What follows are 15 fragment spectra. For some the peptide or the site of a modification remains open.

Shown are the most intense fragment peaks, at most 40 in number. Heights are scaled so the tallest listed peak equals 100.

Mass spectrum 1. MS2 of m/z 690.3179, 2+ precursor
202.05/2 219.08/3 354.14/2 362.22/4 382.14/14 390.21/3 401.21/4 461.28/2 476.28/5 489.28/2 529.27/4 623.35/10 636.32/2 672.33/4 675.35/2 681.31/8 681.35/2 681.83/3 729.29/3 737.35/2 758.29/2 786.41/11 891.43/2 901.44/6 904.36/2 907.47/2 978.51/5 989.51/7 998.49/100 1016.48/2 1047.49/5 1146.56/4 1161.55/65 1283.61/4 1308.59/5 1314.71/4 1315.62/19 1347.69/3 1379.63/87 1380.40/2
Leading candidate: AM[+15.9949]YPDYFSK[+86.0368]R [highly likely, 90%]
Mods: oxidation on M2 and hydroxyisobutyrylation on K9
Chemical formula: C63H90N14O19S
Matched intensity: 76%
Taxon: Mus musculus
Neutral mass: 1378.621 Da
Ions assigned:
476.28  y3
623.35  y4
786.41  y5
901.44  y6
998.49  y7
1161.55  y8
1308.59  y9
219.08  b2
382.14  b3
904.36  b7
354.14  a3
681.31  parent-H2O^2
1379.63  parent

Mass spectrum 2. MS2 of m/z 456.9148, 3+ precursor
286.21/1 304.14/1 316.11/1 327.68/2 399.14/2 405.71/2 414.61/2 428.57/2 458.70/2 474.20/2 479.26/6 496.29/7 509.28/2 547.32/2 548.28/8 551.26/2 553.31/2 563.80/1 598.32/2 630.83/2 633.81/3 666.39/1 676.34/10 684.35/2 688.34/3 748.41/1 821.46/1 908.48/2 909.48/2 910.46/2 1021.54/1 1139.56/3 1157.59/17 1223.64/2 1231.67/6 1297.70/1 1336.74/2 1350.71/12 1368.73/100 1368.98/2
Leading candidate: HLDIK[+86.0368]QYTHK [about even, 40%]; alternatively anything else [about even, 60%]
Neutral mass: 1367.723 Da
Ions assigned:
548.28  y4
676.34  y5
1231.67  y9
479.26  b4
821.46  b6
1368.73  parent

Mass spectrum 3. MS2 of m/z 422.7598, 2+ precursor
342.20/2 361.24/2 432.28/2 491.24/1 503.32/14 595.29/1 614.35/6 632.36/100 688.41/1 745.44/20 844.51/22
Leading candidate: VIEAAK[+86.0368]K [highly likely, 85%]; alternatively VIEAAKK[+86.0368] [less likely, 5%]
Mods: hydroxyisobutyrylation on K6
Chemical formula: C38H69N9O12
Matched intensity: 98%
Taxon: Mus musculus
Neutral mass: 843.505 Da
Ions assigned for the first candidate:
361.24  y2
432.28  y3
503.32  y4
632.36  y5
745.44  y6
342.20  b3
614.35  y5-H2O
844.51  parent

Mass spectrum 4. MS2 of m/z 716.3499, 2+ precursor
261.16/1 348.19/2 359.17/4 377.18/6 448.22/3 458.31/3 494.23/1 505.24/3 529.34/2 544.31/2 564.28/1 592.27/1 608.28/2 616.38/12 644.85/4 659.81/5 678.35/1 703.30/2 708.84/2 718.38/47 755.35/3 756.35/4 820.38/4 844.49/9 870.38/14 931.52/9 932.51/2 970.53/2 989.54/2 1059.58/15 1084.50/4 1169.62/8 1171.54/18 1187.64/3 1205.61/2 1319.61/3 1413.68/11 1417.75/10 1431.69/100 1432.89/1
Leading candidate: IFSK[+86.0368]DFNGDFR [highly likely, 90%]
Mods: hydroxyisobutyrylation on K4
Chemical formula: C66H94N16O20
Matched intensity: 46%
Taxon: Mus musculus
Neutral mass: 1430.685 Da
Ions assigned:
494.23  y4
608.28  y5
755.35  y6
870.38  y7
1084.50  y8
1171.54  y9
659.81  y10^2
261.16  b2
348.19  b3
544.31  b4-H2O
1431.69  parent

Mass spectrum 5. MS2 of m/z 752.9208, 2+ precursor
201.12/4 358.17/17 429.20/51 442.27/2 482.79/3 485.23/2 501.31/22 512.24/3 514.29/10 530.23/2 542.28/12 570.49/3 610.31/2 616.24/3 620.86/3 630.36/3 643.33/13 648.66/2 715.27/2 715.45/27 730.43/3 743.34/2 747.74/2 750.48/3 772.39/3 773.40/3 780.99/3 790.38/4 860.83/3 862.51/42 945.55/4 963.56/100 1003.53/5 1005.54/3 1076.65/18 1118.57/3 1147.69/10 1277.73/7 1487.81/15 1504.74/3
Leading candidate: DLEAITFK[+86.0368]NLVR [highly likely, 90%]
Mods: hydroxyisobutyrylation on K8
Chemical formula: C68H113N17O21
Matched intensity: 80%
Taxon: Mus musculus
Neutral mass: 1503.827 Da
Ions assigned:
501.31  y4
715.45  y5
862.51  y6
963.56  y7
1076.65  y8
1147.69  y9
358.17  b3
429.20  b4
542.28  b5
643.33  b6
1118.57  b9
945.55  y7-H2O
630.36  y10-NH3^2
772.39  b7-H2O
201.12  a2
514.29  a5

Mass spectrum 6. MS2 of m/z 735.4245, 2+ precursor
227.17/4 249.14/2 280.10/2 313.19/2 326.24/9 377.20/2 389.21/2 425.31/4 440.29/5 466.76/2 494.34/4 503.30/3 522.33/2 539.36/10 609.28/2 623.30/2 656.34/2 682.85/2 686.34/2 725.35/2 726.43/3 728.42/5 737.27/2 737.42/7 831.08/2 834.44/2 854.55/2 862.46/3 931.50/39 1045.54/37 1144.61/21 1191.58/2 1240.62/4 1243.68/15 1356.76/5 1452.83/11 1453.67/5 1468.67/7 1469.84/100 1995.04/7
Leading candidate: LLVVNPW[+31.9898]LTQVR [highly likely, 85%]; alternatively anything else [less likely, 15%]
Mods: dioxidation on W7
Chemical formula: C68H112N18O18
Matched intensity: 75%
Taxon: Mus musculus
Neutral mass: 1468.834 Da
Ions assigned:
503.30  y4
834.44  y6
931.50  y7
1045.54  y8
1144.61  y9
1243.68  y10
1356.76  y11
227.17  b2
326.24  b3
425.31  b4
539.36  b5
522.33  b5-NH3
726.43  parent-H2O^2
1469.84  parent

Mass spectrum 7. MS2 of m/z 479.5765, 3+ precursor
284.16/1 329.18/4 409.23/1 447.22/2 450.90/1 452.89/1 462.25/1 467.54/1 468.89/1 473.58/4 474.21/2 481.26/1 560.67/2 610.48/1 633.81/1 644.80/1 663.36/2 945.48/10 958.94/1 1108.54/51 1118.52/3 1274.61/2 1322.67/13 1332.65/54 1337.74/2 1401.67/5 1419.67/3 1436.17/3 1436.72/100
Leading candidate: NK[+86.0368]YEEEINRR [less likely, 35%]; alternatively anything else [more likely than not, 65%]
Neutral mass: 1435.708 Da
Ions assigned:
945.48  y7
1108.54  y8
1322.67  y9
329.18  b2
473.58  parent-H2O^3
1436.72  parent

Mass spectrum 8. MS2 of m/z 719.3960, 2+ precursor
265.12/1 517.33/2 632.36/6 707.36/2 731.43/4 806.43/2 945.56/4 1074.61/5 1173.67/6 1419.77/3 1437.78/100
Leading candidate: TYVEK[+86.0368]VDELKK [highly likely, 90%]
Mods: hydroxyisobutyrylation on K5
Chemical formula: C65H108N14O22
Matched intensity: 97%
Taxon: Mus musculus
Neutral mass: 1436.777 Da
Ions assigned:
517.33  y4
632.36  y5
731.43  y6
945.56  y7
1074.61  y8
1173.67  y9
265.12  b2
707.36  b5
806.43  b6
1437.78  parent

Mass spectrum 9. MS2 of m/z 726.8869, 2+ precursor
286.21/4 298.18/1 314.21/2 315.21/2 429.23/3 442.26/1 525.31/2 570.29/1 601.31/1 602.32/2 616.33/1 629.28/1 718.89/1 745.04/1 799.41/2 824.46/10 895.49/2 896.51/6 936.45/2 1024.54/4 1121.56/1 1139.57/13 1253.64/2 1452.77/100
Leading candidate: K[+72.0211]LDEAVAEAHLGK [highly likely, 90%]
Mods: lactylation on K1
Chemical formula: C63H105N17O22
Matched intensity: 87%
Neutral mass: 1451.759 Da
Ions assigned:
525.31  y5
824.46  y8
895.49  y9
1024.54  y10
1139.57  y11
570.29  y11^2
314.21  b2
429.23  b3
799.41  b7
1121.56  y11-H2O
286.21  a2
1452.77  parent

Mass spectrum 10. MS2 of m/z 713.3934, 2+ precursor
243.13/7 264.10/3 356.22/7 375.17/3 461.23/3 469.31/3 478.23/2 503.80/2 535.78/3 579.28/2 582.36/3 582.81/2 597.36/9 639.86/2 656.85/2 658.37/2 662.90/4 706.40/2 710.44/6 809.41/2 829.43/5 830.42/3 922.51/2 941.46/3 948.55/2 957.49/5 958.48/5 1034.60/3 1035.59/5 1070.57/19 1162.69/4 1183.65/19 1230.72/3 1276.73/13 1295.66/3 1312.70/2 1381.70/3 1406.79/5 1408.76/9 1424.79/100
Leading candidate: LEILQIHTK[+86.0368]NM [highly likely, 90%]
Mods: hydroxyisobutyrylation on K9
Chemical formula: C63H108N16O19S
Matched intensity: 41%
Taxon: Mus musculus
Neutral mass: 1424.772 Da
Specificity: one end was not made by the enzyme
Ions assigned:
264.10  y2
478.23  y3
579.28  y4
829.43  y6
957.49  y7
1070.57  y8
535.78  y8^2
1183.65  y9
1312.70  y10
656.85  y10^2
243.13  b2
356.22  b3
469.31  b4
597.36  b5
710.44  b6
948.55  b8
1162.69  b9
1276.73  b10
1295.66  y10-NH3

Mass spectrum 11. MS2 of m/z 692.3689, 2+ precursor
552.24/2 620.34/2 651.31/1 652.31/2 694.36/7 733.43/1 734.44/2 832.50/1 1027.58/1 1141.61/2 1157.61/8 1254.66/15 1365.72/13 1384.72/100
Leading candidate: ELDGHVLK[+86.0368]C[+57.0215]VK [less likely, 35%]; alternatively anything else [more likely than not, 65%]
Neutral mass: 1382.723 Da
Ions assigned:
620.34  y4
733.43  y5
832.50  y6
1141.61  y9
552.24  b5
651.31  b6

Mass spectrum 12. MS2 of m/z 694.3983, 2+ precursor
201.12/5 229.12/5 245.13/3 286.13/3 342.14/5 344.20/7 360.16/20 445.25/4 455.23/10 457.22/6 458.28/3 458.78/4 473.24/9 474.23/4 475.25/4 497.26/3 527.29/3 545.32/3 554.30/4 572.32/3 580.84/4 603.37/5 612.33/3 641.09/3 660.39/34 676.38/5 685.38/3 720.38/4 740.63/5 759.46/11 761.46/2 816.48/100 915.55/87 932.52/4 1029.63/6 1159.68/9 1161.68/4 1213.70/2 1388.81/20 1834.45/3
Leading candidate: EVMIVGVGEK[+86.0368]IK [highly likely, 85%]; alternatively anything else [less likely, 15%]
Mods: hydroxyisobutyrylation on K10
Chemical formula: C62H110N14O19S
Matched intensity: 77%
Taxon: Mus musculus
Neutral mass: 1386.782 Da
Ions assigned:
603.37  y4
660.39  y5
759.46  y6
816.48  y7
915.55  y8
458.28  y8^2
1159.68  y10
229.12  b2
360.16  b3
473.24  b4
572.32  b5
342.14  b3-H2O
455.23  b4-H2O
554.30  b5-H2O
201.12  a2
445.25  a4
685.38  parent-H2O^2
344.20  VMI internal

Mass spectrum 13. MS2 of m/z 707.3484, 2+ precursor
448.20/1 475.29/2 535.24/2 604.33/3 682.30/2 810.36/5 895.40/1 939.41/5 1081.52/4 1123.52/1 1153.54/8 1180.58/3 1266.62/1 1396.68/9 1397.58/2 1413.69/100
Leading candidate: FLK[+86.0368]EGFENESK [about even, 40%]; alternatively anything else [about even, 60%]
Neutral mass: 1412.682 Da
Ions assigned:
810.36  y7
939.41  y8
1153.54  y9
1266.62  y10
475.29  b3
604.33  b4
1413.69  parent

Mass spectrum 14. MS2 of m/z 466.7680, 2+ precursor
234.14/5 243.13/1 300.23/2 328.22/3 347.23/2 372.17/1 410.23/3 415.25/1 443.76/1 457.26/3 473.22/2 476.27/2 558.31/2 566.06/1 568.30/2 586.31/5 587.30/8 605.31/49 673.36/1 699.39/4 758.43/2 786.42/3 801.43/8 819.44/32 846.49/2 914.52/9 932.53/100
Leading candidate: LK[+86.0368]EEISK [highly likely, 90%]
Mods: hydroxyisobutyrylation on K2
Chemical formula: C41H73N9O15
Matched intensity: 93%
Taxon: Mus musculus
Neutral mass: 931.521 Da
Ions assigned:
234.14  y2
347.23  y3
476.27  y4
605.31  y5
819.44  y6
410.23  y6^2
328.22  b2
457.26  b3
586.31  b4
699.39  b5
786.42  b6
587.30  y5-H2O
801.43  y6-H2O
568.30  b4-H2O
300.23  a2
758.43  a6
932.53  parent
243.13  EI internal
473.22  K[+86.0368]EE internal

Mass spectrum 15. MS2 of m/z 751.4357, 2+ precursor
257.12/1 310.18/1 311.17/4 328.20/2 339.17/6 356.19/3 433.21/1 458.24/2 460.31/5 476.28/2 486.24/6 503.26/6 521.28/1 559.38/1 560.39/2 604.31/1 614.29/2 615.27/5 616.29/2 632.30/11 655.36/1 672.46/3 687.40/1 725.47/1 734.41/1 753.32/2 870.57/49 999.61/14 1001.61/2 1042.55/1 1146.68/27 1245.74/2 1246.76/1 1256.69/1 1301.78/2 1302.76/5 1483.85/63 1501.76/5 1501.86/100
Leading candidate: QAGVFEPTIVK[+86.0368]VK [highly likely, 90%]
Mods: hydroxyisobutyrylation on K11
Chemical formula: C70H116N16O20
Matched intensity: 73%
Taxon: Mus musculus
Neutral mass: 1500.857 Da
Ions assigned:
460.31  y3
559.38  y4
672.46  y5
870.57  y7
999.61  y8
1146.68  y9
1245.74  y10
1302.76  y11
687.40  y12^2
356.19  b4
503.26  b5
632.30  b6
1042.55  b10
1256.69  b11
339.17  b4-NH3
486.24  b5-NH3
614.29  b6-H2O
615.27  b6-NH3
328.20  a4
604.31  a6
1501.86  parent
433.21  GVFE internal

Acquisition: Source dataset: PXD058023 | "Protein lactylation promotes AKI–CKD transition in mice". Taxon: Mus musculus. Proteolytic enzyme: trypsin. Spectra were acquired on timsTOF Pro. The software merged each recognised isotope cluster into one peak at charge 1.